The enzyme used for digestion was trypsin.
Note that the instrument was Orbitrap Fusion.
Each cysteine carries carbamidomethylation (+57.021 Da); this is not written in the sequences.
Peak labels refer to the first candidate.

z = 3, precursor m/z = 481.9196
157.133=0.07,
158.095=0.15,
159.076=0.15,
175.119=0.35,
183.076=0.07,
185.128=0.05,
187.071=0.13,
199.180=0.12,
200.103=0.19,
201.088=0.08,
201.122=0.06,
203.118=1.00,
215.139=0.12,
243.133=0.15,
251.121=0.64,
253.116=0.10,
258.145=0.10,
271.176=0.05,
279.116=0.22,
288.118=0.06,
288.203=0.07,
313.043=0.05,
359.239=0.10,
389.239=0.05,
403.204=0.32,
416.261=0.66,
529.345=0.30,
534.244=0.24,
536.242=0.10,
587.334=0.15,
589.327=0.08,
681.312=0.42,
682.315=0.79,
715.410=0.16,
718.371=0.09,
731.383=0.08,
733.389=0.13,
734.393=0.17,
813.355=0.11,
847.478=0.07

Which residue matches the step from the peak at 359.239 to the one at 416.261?
Peak-to-peak difference 57.022; matches glycine (G), residue mass 57.021.

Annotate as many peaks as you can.
175.119 = y1 +R | 288.203 = y2 +I | 359.239 = y3 +A | 416.261 = y4 +G | 529.345 = y5 +L | 715.410 = y7 +GE | 200.103 = b2 +AQ | 158.095 = y1-NH3 | 271.176 = y2-NH3 | 183.076 = b2-NH3 | 288.118 = int(SEA)

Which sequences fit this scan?
1) AQLSEAEGELGAIR, 99%

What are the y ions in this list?
y1, y2, y3, y4, y5 and y7.

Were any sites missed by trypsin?
None were missed.

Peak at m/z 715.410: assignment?
What appears at m/z 715.410 is y7, namely the last 7 residues (GELGAIR), charge 1+.